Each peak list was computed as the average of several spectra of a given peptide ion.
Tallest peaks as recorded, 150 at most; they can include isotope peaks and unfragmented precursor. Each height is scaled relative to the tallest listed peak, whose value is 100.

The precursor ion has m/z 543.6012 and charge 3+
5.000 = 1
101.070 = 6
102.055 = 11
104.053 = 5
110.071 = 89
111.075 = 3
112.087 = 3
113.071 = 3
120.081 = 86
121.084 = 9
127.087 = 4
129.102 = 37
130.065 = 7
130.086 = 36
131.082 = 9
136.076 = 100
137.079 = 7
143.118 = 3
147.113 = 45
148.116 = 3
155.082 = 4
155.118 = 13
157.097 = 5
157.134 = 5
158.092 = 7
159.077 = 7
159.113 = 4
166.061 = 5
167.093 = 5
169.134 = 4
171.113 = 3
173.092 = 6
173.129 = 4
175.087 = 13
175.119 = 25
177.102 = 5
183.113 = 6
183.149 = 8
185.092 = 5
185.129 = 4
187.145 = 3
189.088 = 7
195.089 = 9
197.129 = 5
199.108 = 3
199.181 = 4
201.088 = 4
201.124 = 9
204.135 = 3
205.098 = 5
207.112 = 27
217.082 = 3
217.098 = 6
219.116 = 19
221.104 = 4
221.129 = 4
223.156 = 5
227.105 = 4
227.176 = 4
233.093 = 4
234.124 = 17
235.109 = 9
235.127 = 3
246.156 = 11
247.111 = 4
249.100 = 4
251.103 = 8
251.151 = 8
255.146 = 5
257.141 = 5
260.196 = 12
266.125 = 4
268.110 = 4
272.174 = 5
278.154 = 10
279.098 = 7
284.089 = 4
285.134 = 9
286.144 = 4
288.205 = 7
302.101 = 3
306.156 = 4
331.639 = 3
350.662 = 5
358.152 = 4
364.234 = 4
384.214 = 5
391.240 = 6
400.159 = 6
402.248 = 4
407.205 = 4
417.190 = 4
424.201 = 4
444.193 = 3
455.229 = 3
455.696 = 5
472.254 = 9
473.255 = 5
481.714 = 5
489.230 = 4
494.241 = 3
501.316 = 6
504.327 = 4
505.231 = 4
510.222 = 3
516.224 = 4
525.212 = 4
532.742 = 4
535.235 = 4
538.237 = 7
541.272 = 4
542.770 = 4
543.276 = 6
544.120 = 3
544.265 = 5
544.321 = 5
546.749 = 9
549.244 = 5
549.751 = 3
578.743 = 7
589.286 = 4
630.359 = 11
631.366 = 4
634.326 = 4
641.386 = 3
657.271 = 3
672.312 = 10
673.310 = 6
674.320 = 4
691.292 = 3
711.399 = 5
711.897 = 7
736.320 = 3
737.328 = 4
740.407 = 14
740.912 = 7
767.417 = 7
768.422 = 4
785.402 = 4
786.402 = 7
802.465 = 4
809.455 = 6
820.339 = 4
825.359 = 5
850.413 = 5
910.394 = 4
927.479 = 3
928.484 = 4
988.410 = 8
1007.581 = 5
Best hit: YDFHQEPAHILMK
Estimated probability: 70%
Competing matches: YN[Deamidated]FHQEPAHILMK - 5%
Peak annotations for the leading candidate:
136.076  immonium Y
110.071  immonium H
120.081  immonium F
147.113  y1
129.102  y1-18
130.086  y1-17
102.055  immonium E
278.154  y2
285.134  internal FH
121.084  immonium F iso1
988.410  b8
251.151  internal HI
251.103  a2
279.098  b2
137.079  immonium Y iso1
391.240  y3
809.455  y7
101.070  immonium Q
400.159  internal DFH
257.141  internal FH-28
223.156  internal HI-28
104.053  immonium M
227.176  internal IL
306.156  internal PAH
266.125  internal HQ
504.327  y4
820.339  b6
199.181  internal IL-28
227.105  internal EP
364.234  internal HIL
199.108  internal EP-28
148.116  y1 iso1
691.292  b5
111.075  immonium H iso1
641.386  y5

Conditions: Species of origin: Escherichia coli. The experiment used HCD for fragmentation.